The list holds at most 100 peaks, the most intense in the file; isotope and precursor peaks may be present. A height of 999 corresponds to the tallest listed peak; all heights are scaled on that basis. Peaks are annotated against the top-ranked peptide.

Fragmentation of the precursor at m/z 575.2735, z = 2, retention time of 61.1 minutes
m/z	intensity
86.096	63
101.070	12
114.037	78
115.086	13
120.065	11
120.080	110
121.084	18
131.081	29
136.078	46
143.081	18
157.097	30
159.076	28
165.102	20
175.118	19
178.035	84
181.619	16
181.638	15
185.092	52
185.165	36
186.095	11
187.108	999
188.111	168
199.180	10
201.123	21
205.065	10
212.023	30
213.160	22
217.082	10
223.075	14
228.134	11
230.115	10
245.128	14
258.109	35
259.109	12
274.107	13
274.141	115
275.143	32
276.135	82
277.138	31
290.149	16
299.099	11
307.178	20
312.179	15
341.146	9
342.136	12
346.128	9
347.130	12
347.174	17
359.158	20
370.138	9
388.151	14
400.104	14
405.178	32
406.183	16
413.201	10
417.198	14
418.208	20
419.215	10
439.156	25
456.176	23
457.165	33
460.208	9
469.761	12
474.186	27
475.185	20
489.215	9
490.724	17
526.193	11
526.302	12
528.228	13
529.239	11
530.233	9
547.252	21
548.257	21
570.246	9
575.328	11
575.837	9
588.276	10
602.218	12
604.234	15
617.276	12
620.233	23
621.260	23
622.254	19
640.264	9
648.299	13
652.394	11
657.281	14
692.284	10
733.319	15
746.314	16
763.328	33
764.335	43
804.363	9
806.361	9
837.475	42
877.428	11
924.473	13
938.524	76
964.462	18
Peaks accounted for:
| m/z | ion |
|---|---|
| 187.108 | y2 +PA |
| 274.141 | y3 +S |
| 143.081 | b2 +AA |
| 290.149 | b3 +F |
| 418.208 | b4 +Q |
| 547.252 | b5 +E |
| 648.299 | b6 +T |
| 763.328 | b7 +D |
| 529.239 | b5-H2O |
| 115.086 | a2 |
| 157.097 | int(SP-CO) |
| 185.092 | int(SP) |
| 201.123 | int(IS) |
| 217.082 | int(TD) |
| 230.115 | int(QE-CO) |
| 258.109 | int(QE) |
| 276.135 | int(FQ) |
| 341.146 | int(QET-H2O) |
| 347.174 | int(AFQ) |
| 359.158 | int(QET) |
| 405.178 | int(FQE) |
| 413.201 | int(DISP) |
| 417.198 | int(TDIS) |
| 474.186 | int(QETD) |
| 86.096 | immonium L/I |
| 101.070 | immonium Q |
| 120.080 | immonium F |
| 121.084 | immonium F 13C |
| 186.095 | int(SP) 13C |
| 188.111 | y2 13C |
| 275.143 | y3 13C |
| 277.138 | int(FQ) 13C |
| 406.183 | int(FQE) 13C |
| 419.215 | b4 13C |
Leading candidate: AAFQETDISPA
Posterior probability: 0.99
PTMs: none
Theoretical neutral mass: 1148.5350 Da
Matched intensity: 62%
Bond coverage: 8 of 10
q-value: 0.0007
Precursor neutral mass: 1148.532 Da
Termini: one end was not made by the enzyme
Stretches of unproven order: P10-A11

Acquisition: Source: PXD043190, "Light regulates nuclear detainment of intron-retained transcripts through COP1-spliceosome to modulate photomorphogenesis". The biological material was derived from Arabidopsis thaliana. Experimental condition: genotype: DCS2 overexpression (YFP tag); treatment: immunoprecipitation bait DCS2 (YFP tag). Digestion protease: trypsin. The mass spectrometer used was Orbitrap Fusion, with HCD as the fragmentation method.